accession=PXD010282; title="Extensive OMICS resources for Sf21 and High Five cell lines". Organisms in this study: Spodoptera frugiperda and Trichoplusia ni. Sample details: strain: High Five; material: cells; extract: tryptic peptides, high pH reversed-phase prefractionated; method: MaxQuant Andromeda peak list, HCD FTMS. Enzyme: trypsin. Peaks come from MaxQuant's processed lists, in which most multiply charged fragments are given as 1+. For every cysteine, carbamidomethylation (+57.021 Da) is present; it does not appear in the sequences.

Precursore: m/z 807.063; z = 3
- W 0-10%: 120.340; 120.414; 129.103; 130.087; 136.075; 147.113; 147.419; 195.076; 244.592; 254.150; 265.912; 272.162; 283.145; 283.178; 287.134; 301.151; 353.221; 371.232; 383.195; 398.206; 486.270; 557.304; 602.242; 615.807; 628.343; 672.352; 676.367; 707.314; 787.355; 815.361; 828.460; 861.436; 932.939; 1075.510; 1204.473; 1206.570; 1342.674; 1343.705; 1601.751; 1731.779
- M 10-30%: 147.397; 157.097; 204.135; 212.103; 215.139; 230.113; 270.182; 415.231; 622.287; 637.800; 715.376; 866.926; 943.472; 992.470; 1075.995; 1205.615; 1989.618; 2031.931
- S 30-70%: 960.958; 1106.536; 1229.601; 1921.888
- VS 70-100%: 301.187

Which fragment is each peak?
129.103 is a2, 130.087 is y1-NH3, 136.075 is imm(Y), 147.113 is y1, 157.097 is b2, 204.135 is y2, 212.103 is internal NP, 215.139 is internal LT, 230.113 is internal TQ, 254.150 is internal GLT-H2O, 270.182 is b3, 272.162 is internal GLT, 283.178 is y3-H2O, 287.134 is internal TQG, 301.151 is internal SAAA, 301.187 is y3, 353.221 is b4-H2O, 371.232 is b4, 398.206 is y4-NH3, 415.231 is y4, 486.270 is y5, 557.304 is y6, 628.343 is y7, 715.376 is y8, 787.355 is b15-H2O(2+), 828.460 is y9, 866.926 is y17(2+), 943.472 is y10, 960.958 is y19(2+), 1075.510 is y21(2+), 1106.536 is y11, 1205.615 is y12, 1342.674 is y13, 2031.931 is y20-NH3

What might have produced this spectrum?
#1 VGLTQGMMASTHVYDISAAANPGK | very strong

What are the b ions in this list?
b2, b3 and b4.

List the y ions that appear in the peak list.
y1, y2, y3, y4, y5, y6, y7, y8, y9, y10, y11, y12, y13, y17, y19 and y21.

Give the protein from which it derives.
Splicing factor 3B subunit 2 (LOC113505020, A0A7E5WRE5, Trichoplusia ni), residues 764 to 787.

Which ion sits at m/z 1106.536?
What appears at m/z 1106.536 is y11, namely the last 11 residues (YDISAAANPGK), charge 1+.